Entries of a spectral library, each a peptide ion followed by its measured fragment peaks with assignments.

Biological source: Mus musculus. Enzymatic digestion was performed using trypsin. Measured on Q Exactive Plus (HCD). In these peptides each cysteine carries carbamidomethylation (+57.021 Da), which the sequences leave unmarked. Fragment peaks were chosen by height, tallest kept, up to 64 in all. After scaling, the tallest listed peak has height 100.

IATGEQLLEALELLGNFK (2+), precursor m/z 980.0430
136.076 20
147.113 14 y1
157.133 16 a2
159.076 12 TG internal
173.092 8 AT internal
183.149 8
185.128 31 b2
187.071 14 GE internal
211.144 8
214.154 7 QL-CO internal
240.097 10 EQ-H2O internal
242.150 14 QL internal
243.134 12 LE internal
258.109 14 EQ internal
270.108 7 TGE-H2O internal
286.176 10 b3
288.118 26 TGE internal
294.180 18 y2
315.130 20 GEQ internal
325.187 9 b4-H2O
359.154 13 ATGE internal
398.166 8
408.225 17 y3
416.178 21 TGEQ internal
427.254 8 LLEA internal
428.212 9 GEQL internal
439.254 7
448.219 10 y4-NH3
454.230 9 b5-H2O
465.245 80 y4
472.241 10 b5
487.216 10
511.250 9
529.259 15
538.282 9
555.276 12
556.297 15
565.259 8
578.330 46 y5
582.287 22 b6-H2O
583.277 9 b6-NH3
600.299 26 b6
624.344 8
668.361 8
669.381 19
691.414 41 y6
695.373 21 b7-H2O
713.384 21 b7
782.463 8
802.441 7 y7-H2O
820.454 43 y7
842.419 10
933.538 40 y8
955.503 8 b9
1004.577 69 y9
1026.548 10 b10
1115.607 13 y10-H2O
1133.619 97 y10
1246.703 100 y11
1359.786 51 y12
1470.839 14
1471.824 7
1487.846 24 y13
1673.914 14 y15
How sure: very high

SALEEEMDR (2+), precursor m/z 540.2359
84.045 12 immonium E-H2O
84.081 25
86.092 2
86.097 100 immonium L/I
87.056 7
88.040 2 immonium D
97.728 7
101.071 7
102.055 11 immonium E
104.053 6 immonium M
110.071 15
112.087 2 immonium R-NH3
115.087 5
120.081 15
129.102 24
130.086 8
131.081 21 a2
136.075 16
143.081 3
143.118 6
147.112 10
157.133 6 AL-CO internal
158.092 2 y1-NH3
159.077 21 b2
159.112 20
166.053 2
171.112 2
173.129 7
175.119 34 y1
183.113 4
185.128 2 AL internal
185.165 6
187.107 7
199.180 6
200.140 2
201.123 6
212.103 2
215.138 8 LE-CO internal
226.118 7
227.139 5
230.095 5
243.134 12 LE internal
272.173 11
276.134 5
290.146 7 y2
351.211 2
369.225 34
421.188 9 y3
488.234 5
490.193 5
492.295 3
498.075 5
550.230 9 y4
611.161 5
661.269 3 y5-H2O
679.269 28 y5
699.330 7
706.359 3
762.421 2
790.298 5 y6-H2O
808.311 32 y6
891.468 2
892.460 5
921.400 14 y7
How sure: very high

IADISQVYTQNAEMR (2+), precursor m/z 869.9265
120.080 5
129.102 8
136.075 5 immonium Y
147.402 2
157.133 6 a2
175.119 18 y1
185.129 11 b2
201.123 20 IS internal
213.123 2
216.098 12 SQ internal
226.118 5
229.117 4 DI internal
288.202 6
298.138 2 DIS-H2O internal
300.154 70 b3
306.159 14 y2
311.171 4 ISQ-H2O internal
315.164 7 SQV internal
316.147 2 DIS internal
322.185 5
324.163 2
329.180 5 ISQ internal
369.175 7
382.206 2
385.243 14 a4
387.186 5 ADIS internal
413.237 5 b4
428.249 3 ISQV internal
435.199 6 y3
482.256 4 b5-H2O
497.233 7
500.271 4 b5
506.233 5 y4
515.242 5
614.309 6
620.281 11 y5
628.324 3 b6
646.350 3
688.838 3
731.310 3 y6-NH3
746.355 2
748.341 13 y6
849.387 31 y7
851.405 3
852.425 5
994.438 2 y8-H2O
995.418 5 y8-NH3
1012.233 3
1012.449 100 y8
1012.667 2
1111.516 41 y9
1133.550 7
1221.548 2
1222.545 9 y10-NH3
1239.579 25 y10
1248.592 8
1249.576 5
1308.589 5 y11-H2O
1309.585 6 y11-NH3
1318.677 2
1326.609 58 y11
1328.595 4
1439.678 4 y12
1554.708 5 y13
How sure: very high

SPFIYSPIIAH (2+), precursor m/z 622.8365
86.097 87 immonium L/I
97.729 17
101.071 8
102.055 7
110.071 29 immonium H
120.081 100 immonium F
129.102 22
130.086 11
136.075 41 immonium Y
147.112 16
156.076 51 y1
157.097 36 a2
159.092 8
171.149 28
173.129 8
175.118 16
183.148 21 PI-CO internal
185.092 39 b2
185.128 7 IA internal
187.143 13
199.144 7
199.180 16 II-CO internal
201.124 15
211.144 17 PI internal
217.133 15 PF-CO internal
227.114 41 y2
227.174 7 II internal
233.128 7
233.165 22 FI-CO internal
245.128 17 PF internal
261.124 8
261.160 8 FI internal
298.176 9 SPI internal
324.228 11 PII internal
332.160 67 b3
340.198 25 y3
358.213 6 PFI internal
374.207 11
395.266 8 PIIA internal
417.249 11 a4
445.244 9 b4
461.240 8 IYSP internal
482.293 12
484.324 12
529.307 7
550.334 24 y5
574.324 9
637.364 16 y6
645.362 7
658.353 10
684.436 7
757.412 15
758.313 7
800.429 32 y7
847.499 6
848.458 7
857.387 8
870.503 7
913.510 13 y8
981.473 9
1019.506 11
1033.554 9
1045.462 7
1060.573 11 y9
How sure: very high

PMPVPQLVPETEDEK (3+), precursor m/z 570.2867
120.081 9
129.102 19 y1-H2O
130.086 10 y1-NH3
136.076 10
147.113 12 y1
153.102 6
169.133 9 PV-CO internal
173.128 6
175.119 7
185.164 6
197.128 8 PV internal
199.107 8 PE-CO internal
199.180 11
201.105 9 a2
201.123 7
213.087 4
226.118 26 PQ internal
227.102 13 PE internal
229.100 14 b2
235.121 5
242.149 6 QL internal
244.093 8
258.145 11 y2-H2O
270.154 12
276.156 11 y2
311.673 5
325.670 17
326.155 4 b3
328.149 6 PET internal
339.202 19 PQL internal
357.175 4
382.210 4
391.183 7 y3
397.227 6 a4
414.259 8
422.241 10 PVPQ internal
424.188 18 y7 2+
425.221 43 b4
438.269 7 VPQL internal
454.211 6
457.191 4 PETE internal
520.223 5 y4
522.276 9 b5
535.322 8 PVPQL internal
539.300 7
554.209 4
567.295 6
572.218 22 PETED internal
573.333 4
606.308 4
621.272 23 y5
622.267 6
626.365 5
650.332 49 b6
701.260 7 PETEDE internal
719.273 4
735.428 6
750.313 9 y6
763.416 25 b7
827.514 10
829.350 6 y7-H2O
847.367 100 y7
946.437 4 y8
1086.565 6
How sure: very high